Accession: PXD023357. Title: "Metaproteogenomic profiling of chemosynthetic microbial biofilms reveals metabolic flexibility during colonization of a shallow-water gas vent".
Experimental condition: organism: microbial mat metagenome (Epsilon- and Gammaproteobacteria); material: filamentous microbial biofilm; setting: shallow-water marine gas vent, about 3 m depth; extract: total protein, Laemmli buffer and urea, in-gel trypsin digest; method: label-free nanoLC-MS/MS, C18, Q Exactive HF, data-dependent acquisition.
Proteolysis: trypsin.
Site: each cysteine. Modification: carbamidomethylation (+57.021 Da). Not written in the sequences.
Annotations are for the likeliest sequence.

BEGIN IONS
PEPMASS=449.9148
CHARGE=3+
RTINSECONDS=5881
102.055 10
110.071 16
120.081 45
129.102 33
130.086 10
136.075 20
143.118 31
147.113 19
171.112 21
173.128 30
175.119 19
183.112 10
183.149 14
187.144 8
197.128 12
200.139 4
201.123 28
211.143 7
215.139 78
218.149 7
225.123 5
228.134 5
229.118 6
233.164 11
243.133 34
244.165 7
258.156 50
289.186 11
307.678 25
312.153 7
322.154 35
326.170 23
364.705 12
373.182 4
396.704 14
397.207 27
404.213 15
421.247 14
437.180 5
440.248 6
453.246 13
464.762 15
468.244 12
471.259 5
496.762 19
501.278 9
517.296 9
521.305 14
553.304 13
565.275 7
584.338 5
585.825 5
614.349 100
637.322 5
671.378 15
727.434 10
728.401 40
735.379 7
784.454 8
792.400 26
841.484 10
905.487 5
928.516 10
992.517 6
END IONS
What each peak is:
y1 175.119
y2 322.154
y3 437.180
y4 565.275
y6 735.379
y7 792.400
y7(2+) 396.704
y8 905.487
y8(2+) 453.246
y9 992.517
y9(2+) 496.762
y10(2+) 553.304
b2 243.133
y2-64 258.156
y3-64 373.182
y4-64 501.278
y6-64 671.378
y7-64 728.401
y7-64(2+) 364.705
y8-64 841.484
y8-64(2+) 421.247
y9-64 928.516
y9-64(2+) 464.762
y10-64(2+) 521.305
b2-18 225.123
a2 215.139
int LGG 228.134
E immonium 102.055
Best candidate: LELSLGGIKDM(+15.99)R 0.99
Molecular formula: C57H102N16O19S
Error: -0.2 ppm
Explained intensity: 45%
Backbone bonds with an ion: 9 of 11
Order taken from the database: L1-E2, G7-I8